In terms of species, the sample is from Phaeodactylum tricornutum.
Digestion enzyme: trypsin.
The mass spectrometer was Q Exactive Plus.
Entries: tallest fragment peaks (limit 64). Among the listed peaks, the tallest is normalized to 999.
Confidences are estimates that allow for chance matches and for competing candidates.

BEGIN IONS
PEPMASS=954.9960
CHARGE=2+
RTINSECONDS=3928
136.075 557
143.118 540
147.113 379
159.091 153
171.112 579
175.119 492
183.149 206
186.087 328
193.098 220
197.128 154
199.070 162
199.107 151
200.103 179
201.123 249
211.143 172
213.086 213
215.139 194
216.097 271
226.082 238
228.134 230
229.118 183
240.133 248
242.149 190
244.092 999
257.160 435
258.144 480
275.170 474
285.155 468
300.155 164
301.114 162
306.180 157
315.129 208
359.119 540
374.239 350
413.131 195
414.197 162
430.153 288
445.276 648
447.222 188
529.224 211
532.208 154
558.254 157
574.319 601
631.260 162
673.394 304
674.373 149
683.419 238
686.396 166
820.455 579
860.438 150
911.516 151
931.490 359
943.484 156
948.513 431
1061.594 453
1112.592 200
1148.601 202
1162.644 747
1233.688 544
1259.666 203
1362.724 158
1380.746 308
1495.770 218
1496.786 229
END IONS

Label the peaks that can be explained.
y1 +K 147.11, y2 +Q 275.17, y3 +V 374.24, y4 +A 445.28, y5 +E 574.32, y7 +FV 820.46, y8 +Q 948.51, y9 +L 1061.59, y10 +T 1162.64, y11 +A 1233.69, y12 +F 1380.75, y13 +D 1495.77, b2 +VA 171.11, b3 +N 285.16, b4 +E 414.20, b5 +D 529.22, y2-NH3 258.14, y8-NH3 931.49, a2 143.12, a3 257.16, internal-AN 186.09, internal-TL-H2O 197.13, internal-VE-CO 201.12, internal-TL 215.14, internal-NE-CO 216.10, internal-NE-H2O 226.08, internal-VQ 228.13, internal-VE 229.12, internal-LQ 242.15, internal-NE 244.09, internal-VEA 300.16, internal-ANE 315.13, internal-NED 359.12, internal-ANED 430.15, internal-FVEA 447.22

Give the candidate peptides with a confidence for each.
VANEDFATLQFVEAVQK, highly likely, 90%

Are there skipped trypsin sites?
None were missed.